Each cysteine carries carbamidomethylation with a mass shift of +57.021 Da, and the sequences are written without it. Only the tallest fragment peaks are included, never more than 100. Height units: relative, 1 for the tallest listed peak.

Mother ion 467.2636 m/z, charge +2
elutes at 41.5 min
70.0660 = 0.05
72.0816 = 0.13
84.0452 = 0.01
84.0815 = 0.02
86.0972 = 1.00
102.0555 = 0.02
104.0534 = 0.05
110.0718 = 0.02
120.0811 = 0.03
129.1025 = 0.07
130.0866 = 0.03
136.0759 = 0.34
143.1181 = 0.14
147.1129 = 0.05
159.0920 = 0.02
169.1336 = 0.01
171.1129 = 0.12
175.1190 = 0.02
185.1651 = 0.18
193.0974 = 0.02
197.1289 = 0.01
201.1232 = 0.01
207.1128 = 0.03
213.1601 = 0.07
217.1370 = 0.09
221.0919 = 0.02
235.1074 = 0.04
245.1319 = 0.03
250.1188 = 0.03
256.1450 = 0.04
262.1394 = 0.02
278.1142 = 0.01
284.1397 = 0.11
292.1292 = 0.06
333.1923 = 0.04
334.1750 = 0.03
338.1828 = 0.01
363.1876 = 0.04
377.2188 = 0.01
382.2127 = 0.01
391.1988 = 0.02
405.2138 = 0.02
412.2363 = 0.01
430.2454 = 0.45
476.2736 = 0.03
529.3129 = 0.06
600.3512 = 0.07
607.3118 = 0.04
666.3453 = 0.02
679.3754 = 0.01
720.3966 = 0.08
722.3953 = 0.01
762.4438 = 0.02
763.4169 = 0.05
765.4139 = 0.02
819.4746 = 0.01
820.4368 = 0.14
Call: LGYAVPWK
Estimated probability: 99%
Chemical formula: C47H68N10O10 | Precursor mass error: +0.7 ppm | Explained intensity: 79% | Bonds covered: 7 of 7 | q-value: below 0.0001 | Measured neutral mass: 932.513 Da
Peak labels: 70.07 imm P | 72.08 imm V | 84.08 imm K-NH3 | 86.10 imm L/I | 129.10 y1-H2O | 130.09 y1-NH3 | 136.08 imm Y | 143.12 a2 | 147.11 y1 | 159.09 imm W | 169.13 internal VP-CO | 171.11 b2 | 193.10 internal GY-CO | 197.13 internal VP | 207.11 internal YA-CO | 221.09 internal GY | 235.11 internal YA | 256.15 internal PW-CO | 284.14 internal PW | 292.13 internal GYA | 333.19 y2 | 334.18 b3 | 377.22 a4 | 382.21 y6^2 | 391.20 internal GYAV | 405.21 b4 | 412.24 y3-H2O | 430.25 y3 | 529.31 y4 | 600.35 y5 | 763.42 y6 | 820.44 y7
Further peaks fit a co-eluting peptide: LVIMLTDK [z=2] - 213.16 b2 | 262.14 y2 | 363.19 y3 | 476.27 y4 | 607.31 y5 | 720.40 y6 | 819.47 y7

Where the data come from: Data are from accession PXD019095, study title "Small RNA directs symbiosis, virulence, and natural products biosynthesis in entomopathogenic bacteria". organism=Photorhabdus laumondii. The sample was digested using trypsin. MS instrument: Q Exactive.